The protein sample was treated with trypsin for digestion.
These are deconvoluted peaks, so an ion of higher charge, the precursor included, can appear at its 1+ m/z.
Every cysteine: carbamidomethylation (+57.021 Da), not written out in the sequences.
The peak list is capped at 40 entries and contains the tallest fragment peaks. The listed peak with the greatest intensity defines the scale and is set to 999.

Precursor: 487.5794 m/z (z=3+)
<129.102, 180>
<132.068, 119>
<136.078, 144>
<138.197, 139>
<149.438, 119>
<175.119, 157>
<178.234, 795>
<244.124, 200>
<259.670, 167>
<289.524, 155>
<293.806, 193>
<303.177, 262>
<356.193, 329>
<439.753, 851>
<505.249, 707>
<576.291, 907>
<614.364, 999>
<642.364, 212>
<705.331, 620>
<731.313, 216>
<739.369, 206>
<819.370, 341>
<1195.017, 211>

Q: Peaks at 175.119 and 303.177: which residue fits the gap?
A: The gap comes to 128.058. The residue that fits is glutamine (Q), residue mass 128.059.

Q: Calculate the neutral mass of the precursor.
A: Computed: 1459.716 Da. Method: (m/z − 1.00728) × 3.

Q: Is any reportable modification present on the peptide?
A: Affirmative: oxidation on W9.

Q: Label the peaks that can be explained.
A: y_1 = 175.119 | y_2 = 303.177 | y_3 = 505.249 | y_4 = 576.291 | y_5 = 705.331 | y_6 = 819.370 | b_5 = 642.364 | b_6-NH3 = 739.369 | a_5 = 614.364

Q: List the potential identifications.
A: RKDELNEAW[Oxidation]QR
ID confidence: fairly high, 90%
Next best: none

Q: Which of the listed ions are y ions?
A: y1, y2, y3, y4, y5 and y6.

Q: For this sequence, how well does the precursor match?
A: The calculated m/z comes out at 487.5795, for an error of -0.3 ppm.

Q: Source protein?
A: Spectrin alpha chain isoform X1 (LOC118262349, A0A9R0DVP7, Spodoptera frugiperda), residues 233 to 243; it is shared, with other genes numbering 1.

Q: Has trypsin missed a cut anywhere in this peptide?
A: Yes, 2: after R1 and K2.